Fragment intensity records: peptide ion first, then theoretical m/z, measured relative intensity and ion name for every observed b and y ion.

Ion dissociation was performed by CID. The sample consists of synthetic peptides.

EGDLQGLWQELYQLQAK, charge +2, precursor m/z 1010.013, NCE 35
[346.208, 8] <y3>
[415.182, 2] <b4>
[459.293, 15] <y4>
[496.774, 2] <y8^2>
[543.241, 9] <b5>
[587.351, 22] <y5>
[600.262, 3] <b6>
[713.346, 19] <b7>
[750.414, 47] <y6>
[802.925, 17] <y13^2>
[859.467, 10] <y14^2>
[863.499, 26] <y7>
[899.426, 15] <b8>
[916.981, 2] <y15^2>
[992.541, 53] <y8>
[1027.484, 6] <b9>
[1120.600, 53] <y9>
[1156.527, 8] <b10>
[1269.611, 15] <b11>
[1306.679, 100] <y10>
[1419.763, 10] <y11>
[1432.674, 14] <b12>
[1476.785, 65] <y12>
[1560.733, 11] <b13>
[1604.843, 6] <y13>
[1673.817, 13] <b14>
[1801.875, 8] <b15>
[1872.913, 4] <b16>

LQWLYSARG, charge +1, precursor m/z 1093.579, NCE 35
[390.210, 5] <y4>
[428.229, 31] <b3>
[541.313, 18] <b4>
[553.273, 10] <y5>
[666.357, 10] <y6>
[704.377, 16] <b5>
[791.409, 10] <b6>
[852.436, 20] <y7>
[862.446, 12] <b7>
[980.495, 5] <y8>
[1018.547, 100] <b8>

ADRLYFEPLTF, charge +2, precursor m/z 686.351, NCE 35
[267.134, 10] <y2>
[343.172, 1] <b3>
[456.257, 3] <b4>
[477.271, 39] <y4>
[496.745, 2] <b8^2>
[553.287, 6] <b9^2>
[593.319, 2] <y9^2>
[603.811, 100] <b10^2>
[606.313, 9] <y5>
[619.320, 8] <b5>
[650.832, 2] <y10^2>
[753.382, 3] <y6>
[766.388, 13] <b6>
[895.431, 62] <b7>
[916.445, 2] <y7>
[1029.529, 1] <y8>
[1105.568, 21] <b9>
[1206.615, 3] <b10>

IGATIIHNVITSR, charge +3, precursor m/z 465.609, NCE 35
[171.113, 10] <b2>
[242.150, 4] <b3>
[262.151, 1] <y2>
[343.198, 5] <b4>
[345.201, 5] <y6^2>
[353.716, 2] <b7^2>
[363.199, 18] <y3>
[410.737, 4] <b8^2>
[413.730, 15] <y7^2>
[456.282, 22] <b5>
[470.272, 3] <y8^2>
[476.283, 16] <y4>
[516.814, 4] <b10^2>
[526.814, 19] <y9^2>
[567.338, 3] <b11^2>
[569.366, 2] <b6>
[575.351, 4] <y5>
[577.338, 51] <y10^2>
[610.854, 1] <b12^2>
[612.857, 60] <y11^2>
[641.367, 100] <y12^2>
[689.394, 8] <y6>
[706.425, 1] <b7>
[826.453, 2] <y7>
[919.536, 3] <b9>

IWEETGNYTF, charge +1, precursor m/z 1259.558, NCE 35
[429.213, 3] <b3>
[430.197, 2] <y3>
[544.240, 2] <y4>
[558.256, 5] <b4>
[601.262, 11] <y5>
[659.304, 11] <b5>
[702.309, 18] <y6>
[716.325, 9] <b6>
[830.368, 22] <b7>
[831.352, 15] <y7>
[960.395, 21] <y8>
[993.431, 92] <b8>
[1094.479, 100] <b9>
[1146.474, 3] <y9>

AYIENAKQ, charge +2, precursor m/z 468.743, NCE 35
[147.076, 13] <y1>
[235.108, 47] <b2>
[275.171, 9] <y2>
[346.208, 7] <y3>
[348.192, 23] <b3>
[351.693, 25] <y6^2>
[395.708, 1] <b7^2>
[433.224, 7] <y7^2>
[460.251, 68] <y4>
[477.234, 5] <b4>
[589.294, 55] <y5>
[591.277, 4] <b5>
[662.314, 21] <b6>
[702.378, 100] <y6>
[790.409, 30] <b7>

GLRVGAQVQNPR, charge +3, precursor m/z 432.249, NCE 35
[171.113, 2] <b2>
[175.119, 1] <y1>
[257.640, 12] <y4^2>
[272.172, 19] <y2>
[277.674, 5] <b6^2>
[307.174, 18] <y5^2>
[327.214, 8] <b3>
[341.703, 43] <b7^2>
[371.204, 8] <y6^2>
[386.215, 57] <y3>
[391.238, 90] <b8^2>
[406.722, 3] <y7^2>
[426.282, 11] <b4>
[455.267, 27] <b9^2>
[483.304, 2] <b5>
[484.767, 2] <y9^2>
[512.288, 18] <b10^2>
[514.273, 100] <y4>
[554.341, 20] <b6>
[562.818, 11] <y10^2>
[613.342, 42] <y5>
[682.399, 33] <b7>
[781.468, 7] <b8>

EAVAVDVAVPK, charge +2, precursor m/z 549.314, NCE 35
[201.087, 7] <b2>
[244.166, 76] <y2>
[300.155, 9] <b3>
[343.234, 40] <y3>
[371.193, 7] <b4>
[399.740, 4] <y8^2>
[414.271, 7] <y4>
[449.274, 9] <y9^2>
[470.261, 11] <b5>
[484.792, 1] <y10^2>
[513.340, 8] <y5>
[585.288, 2] <b6>
[628.366, 100] <y6>
[684.356, 2] <b7>
[727.435, 40] <y7>
[755.393, 29] <b8>
[798.472, 41] <y8>
[854.462, 37] <b9>
[897.540, 11] <y9>
[951.515, 1] <b10>

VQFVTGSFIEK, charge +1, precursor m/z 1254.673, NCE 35
[375.203, 13] <b3>
[389.239, 5] <y3>
[474.271, 13] <b4>
[536.308, 32] <y4>
[575.319, 5] <b5>
[623.340, 23] <y5>
[632.340, 6] <b6>
[680.361, 68] <y6>
[719.372, 10] <b7>
[781.409, 100] <y7>
[866.441, 29] <b8>
[880.477, 48] <y8>
[979.525, 26] <b9>
[1027.546, 77] <y9>
[1108.567, 22] <b10>
[1155.604, 4] <y10>

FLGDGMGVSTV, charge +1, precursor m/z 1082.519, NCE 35
[433.208, 15] <b4>
[462.256, 4] <y5>
[490.230, 4] <b5>
[593.296, 11] <y6>
[621.270, 16] <b6>
[650.318, 26] <y7>
[678.292, 11] <b7>
[765.345, 11] <y8>
[777.360, 100] <b8>
[822.366, 47] <y9>
[864.392, 39] <b9>
[935.450, 3] <y10>
[965.440, 43] <b10>

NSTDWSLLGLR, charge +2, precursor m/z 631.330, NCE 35
[202.082, 15] <b2>
[286.200, 1] <y5^2>
[288.203, 11] <y2>
[303.130, 4] <b3>
[345.224, 100] <y3>
[418.157, 23] <b4>
[422.756, 2] <y7^2>
[458.309, 47] <y4>
[530.793, 10] <y9^2>
[571.393, 27] <y5>
[574.309, 13] <y10^2>
[604.236, 35] <b5>
[658.425, 70] <y6>
[691.268, 9] <b6>
[804.352, 16] <b7>
[844.504, 58] <y7>
[917.436, 35] <b8>
[959.531, 61] <y8>
[974.458, 9] <b9>
[1060.579, 55] <y9>
[1087.542, 15] <b10>

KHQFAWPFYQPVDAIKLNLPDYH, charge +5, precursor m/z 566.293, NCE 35
[266.161, 1] <b2>
[319.140, 3] <y2>
[399.706, 3] <b6^2>
[402.535, 3] <b9^3>
[433.563, 1] <y11^3>
[445.221, 23] <b10^3>
[448.232, 1] <b7^2>
[477.572, 16] <b11^3>
[498.937, 61] <y13^3>
[510.594, 34] <b12^3>
[521.767, 13] <b8^2>
[531.220, 5] <y4>
[548.937, 1] <b13^3>
[556.809, 2] <y9^2>
[592.327, 7] <y10^2>
[603.298, 13] <b9^2>
[612.325, 9] <b5>
[649.841, 76] <y11^2>
[653.009, 1] <b16^3>
[667.327, 100] <b10^2>
[677.351, 5] <y17^3>
[699.375, 6] <y12^2>
[715.854, 8] <b11^2>
[728.718, 3] <b18^3>
[739.377, 2] <y18^3>
[747.901, 69] <y13^2>
[765.388, 2] <b12^2>
[766.413, 4] <b19^3>
[798.405, 3] <b6>